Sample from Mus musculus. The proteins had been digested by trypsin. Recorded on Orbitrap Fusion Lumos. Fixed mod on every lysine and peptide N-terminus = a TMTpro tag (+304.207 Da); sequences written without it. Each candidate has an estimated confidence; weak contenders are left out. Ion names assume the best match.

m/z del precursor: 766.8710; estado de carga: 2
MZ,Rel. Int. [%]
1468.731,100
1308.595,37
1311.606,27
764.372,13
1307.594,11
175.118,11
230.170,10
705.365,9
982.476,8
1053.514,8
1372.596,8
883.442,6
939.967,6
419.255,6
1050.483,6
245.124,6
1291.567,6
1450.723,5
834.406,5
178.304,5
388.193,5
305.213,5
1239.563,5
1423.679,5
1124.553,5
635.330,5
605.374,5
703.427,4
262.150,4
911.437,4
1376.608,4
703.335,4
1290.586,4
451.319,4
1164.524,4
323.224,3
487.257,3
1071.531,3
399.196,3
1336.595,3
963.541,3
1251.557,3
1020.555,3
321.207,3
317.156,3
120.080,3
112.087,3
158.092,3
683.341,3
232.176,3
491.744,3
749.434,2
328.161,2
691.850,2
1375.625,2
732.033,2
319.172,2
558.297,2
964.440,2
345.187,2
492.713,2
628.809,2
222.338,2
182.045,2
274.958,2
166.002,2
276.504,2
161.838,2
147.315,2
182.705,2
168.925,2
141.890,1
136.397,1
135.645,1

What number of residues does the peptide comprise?
The peptide is 11 residues long.

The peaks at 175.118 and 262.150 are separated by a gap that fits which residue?
The gap amounts to 87.032; the matching residue is serine (S) at residue mass 87.032.

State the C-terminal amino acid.
Arginine, written R.

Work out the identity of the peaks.
175.118: y1, 262.150: y2, 419.255: b1, 635.330: b3, 764.372: b4, 911.437: b5, 982.476: b6, 1053.514: b7, 1124.553: b8, 158.092: y1-NH3, 245.124: y2-NH3, 345.187: y3-CH4SO, 487.257: y5-CH4SO, 558.297: y6-CH4SO, 705.365: y7-CH4SO, 834.406: y8-CH4SO, 1050.483: y10-CH4SO, 883.442: a5, 112.087: R-NH3 immonium, 120.080: F immonium, 305.213: intact tag

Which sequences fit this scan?
#1 NSEEFAAAM(ox)SR: 99%